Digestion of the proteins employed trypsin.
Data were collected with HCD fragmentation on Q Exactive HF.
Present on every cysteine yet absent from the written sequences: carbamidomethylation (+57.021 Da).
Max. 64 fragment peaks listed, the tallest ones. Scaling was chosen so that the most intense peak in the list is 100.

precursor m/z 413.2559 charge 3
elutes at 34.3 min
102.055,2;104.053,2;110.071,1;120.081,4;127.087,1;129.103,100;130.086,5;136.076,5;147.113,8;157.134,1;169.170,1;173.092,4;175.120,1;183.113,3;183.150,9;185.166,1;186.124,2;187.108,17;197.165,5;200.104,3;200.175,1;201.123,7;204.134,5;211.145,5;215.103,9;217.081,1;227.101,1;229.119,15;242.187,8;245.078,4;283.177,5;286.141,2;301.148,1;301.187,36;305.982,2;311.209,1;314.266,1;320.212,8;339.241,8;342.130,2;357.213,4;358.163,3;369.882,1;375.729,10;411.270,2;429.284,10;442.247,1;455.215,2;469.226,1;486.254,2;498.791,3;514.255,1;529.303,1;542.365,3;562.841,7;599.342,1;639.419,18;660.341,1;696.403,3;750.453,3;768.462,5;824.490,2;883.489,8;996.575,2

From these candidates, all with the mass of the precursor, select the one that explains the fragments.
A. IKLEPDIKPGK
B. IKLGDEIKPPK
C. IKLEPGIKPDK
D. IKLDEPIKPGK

Final answer: D, IKLDEPIKPGK. Compare the matched b and y ions: 12 for A, 7 for B, 7 for C and 15 for D.

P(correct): 0.99
Fragment matches: 147.113 -> y1; 204.134 -> y2; 301.187 -> y3; 429.284 -> y4; 542.365 -> y5; 639.419 -> y6; 320.212 -> y6^2+; 768.462 -> y7; 883.489 -> y8; 442.247 -> y8^2+; 996.575 -> y9; 498.791 -> y9^2+; 562.841 -> y10^2+; 242.187 -> b2; 599.342 -> b5; 129.103 -> y1-H2O; 130.086 -> y1-NH3; 186.124 -> y2-H2O; 187.108 -> y2-NH3; 283.177 -> y3-H2O; 411.270 -> y4-H2O; 750.453 -> y7-H2O; 375.729 -> y7-H2O^2+; 183.150 -> PI-CO internal; 201.123 -> LD-CO internal; 211.145 -> PI internal; 217.081 -> DE-CO internal; 227.101 -> EP internal; 229.119 -> LD internal; 245.078 -> DE internal; 339.241 -> PIK internal; 342.130 -> DEP internal; 357.213 -> KLD internal; 358.163 -> LDE internal; 455.215 -> LDEP internal; 486.254 -> KLDE internal; 102.055 -> immonium E